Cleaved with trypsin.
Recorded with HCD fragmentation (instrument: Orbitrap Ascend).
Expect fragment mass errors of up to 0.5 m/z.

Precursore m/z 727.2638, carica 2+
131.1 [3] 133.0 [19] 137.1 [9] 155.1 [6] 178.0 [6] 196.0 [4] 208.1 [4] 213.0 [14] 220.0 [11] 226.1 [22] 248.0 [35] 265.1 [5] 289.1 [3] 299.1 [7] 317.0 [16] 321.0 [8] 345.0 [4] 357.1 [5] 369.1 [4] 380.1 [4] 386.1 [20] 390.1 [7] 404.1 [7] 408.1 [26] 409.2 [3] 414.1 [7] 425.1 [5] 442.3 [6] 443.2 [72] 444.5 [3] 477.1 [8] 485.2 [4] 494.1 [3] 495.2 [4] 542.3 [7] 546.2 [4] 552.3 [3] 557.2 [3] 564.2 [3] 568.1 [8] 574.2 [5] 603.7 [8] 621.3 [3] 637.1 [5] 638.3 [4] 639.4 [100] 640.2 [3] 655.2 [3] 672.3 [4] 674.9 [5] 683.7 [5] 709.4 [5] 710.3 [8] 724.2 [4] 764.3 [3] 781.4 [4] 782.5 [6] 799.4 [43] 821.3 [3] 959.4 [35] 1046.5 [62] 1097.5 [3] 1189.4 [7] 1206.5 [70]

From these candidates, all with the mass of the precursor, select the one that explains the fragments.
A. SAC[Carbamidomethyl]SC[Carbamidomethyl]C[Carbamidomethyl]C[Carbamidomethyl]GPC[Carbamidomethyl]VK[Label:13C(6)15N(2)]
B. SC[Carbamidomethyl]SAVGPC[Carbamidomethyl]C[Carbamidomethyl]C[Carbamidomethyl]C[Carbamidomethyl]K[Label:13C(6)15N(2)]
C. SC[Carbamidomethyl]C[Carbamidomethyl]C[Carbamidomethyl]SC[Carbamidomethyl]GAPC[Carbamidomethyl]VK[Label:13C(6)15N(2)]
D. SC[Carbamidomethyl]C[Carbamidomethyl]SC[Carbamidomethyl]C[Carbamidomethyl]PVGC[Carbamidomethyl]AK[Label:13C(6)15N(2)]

D, namely SC[Carbamidomethyl]C[Carbamidomethyl]SC[Carbamidomethyl]C[Carbamidomethyl]PVGC[Carbamidomethyl]AK[Label:13C(6)15N(2)].

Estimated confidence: high, 99%
What each peak is: 155.1: y1, 226.1: y2, 386.1: y3, 443.2: y4, 542.3: y5, 639.4: y6, 799.4: y7, 959.4: y8, 1046.5: y9, 1206.5: y10, 603.7: y10++, 248.0: b2, 408.1: b3, 495.2: b4, 655.2: b5, 137.1: y1-H2O, 208.1: y2-H2O, 369.1: y3-NH3, 621.3: y6-H2O, 781.4: y7-H2O, 1189.4: y10-NH3, 390.1: b3-H2O, 477.1: b4-H2O, 637.1: b5-H2O, 220.0: a2, 380.1: a3, 409.2: b3 iso1, 640.2: y6 iso1